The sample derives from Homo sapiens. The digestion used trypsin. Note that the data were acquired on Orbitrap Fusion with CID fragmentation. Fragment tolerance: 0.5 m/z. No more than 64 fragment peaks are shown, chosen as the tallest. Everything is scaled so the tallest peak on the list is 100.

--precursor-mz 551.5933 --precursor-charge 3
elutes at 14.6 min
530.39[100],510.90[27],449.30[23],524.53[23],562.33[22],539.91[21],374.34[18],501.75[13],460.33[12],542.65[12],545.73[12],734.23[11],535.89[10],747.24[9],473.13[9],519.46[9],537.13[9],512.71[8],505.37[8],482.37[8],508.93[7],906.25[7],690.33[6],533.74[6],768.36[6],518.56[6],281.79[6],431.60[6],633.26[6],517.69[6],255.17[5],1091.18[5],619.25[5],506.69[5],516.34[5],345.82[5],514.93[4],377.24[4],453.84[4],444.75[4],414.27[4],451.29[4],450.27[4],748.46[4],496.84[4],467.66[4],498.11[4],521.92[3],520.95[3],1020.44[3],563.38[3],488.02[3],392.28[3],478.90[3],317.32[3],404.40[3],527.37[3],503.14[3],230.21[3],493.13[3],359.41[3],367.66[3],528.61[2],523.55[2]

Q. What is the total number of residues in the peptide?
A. The peptide is 15 residues long.

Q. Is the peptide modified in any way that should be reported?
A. Yes, it bears a TMT 6/10/11-plex tag on the N-terminus and oxidation on M1.

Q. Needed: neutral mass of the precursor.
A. First m/z − 1.00728, then × 3: 1651.758 Da.

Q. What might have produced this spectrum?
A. (tmt)-M(ox)QGGDGDGGALGHHV - near certain

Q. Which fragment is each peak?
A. {"255.17": "y2 +HV", "392.28": "y3 +H", "449.30": "y4 +G", "633.26": "y6 +AL", "690.33": "y7 +G", "747.24": "y8 +G", "374.34": "y8^2", "460.33": "y10^2 +GD", "517.69": "y11^2 +D", "377.24": "b1 +(tmt)-M(ox)", "505.37": "b2 +Q", "619.25": "b4 +GG", "734.23": "b5 +D", "906.25": "b7 +GD", "453.84": "b7^2", "482.37": "b8^2 +G", "1020.44": "b9 +G", "510.90": "b9^2", "768.36": "b14^2", "512.71": "b14^3", "473.13": "b8-H2O^2", "501.75": "b9-H2O^2", "562.33": "y5 or b3", "545.73": "precursor-H2O^3", "450.27": "y4 iso1"}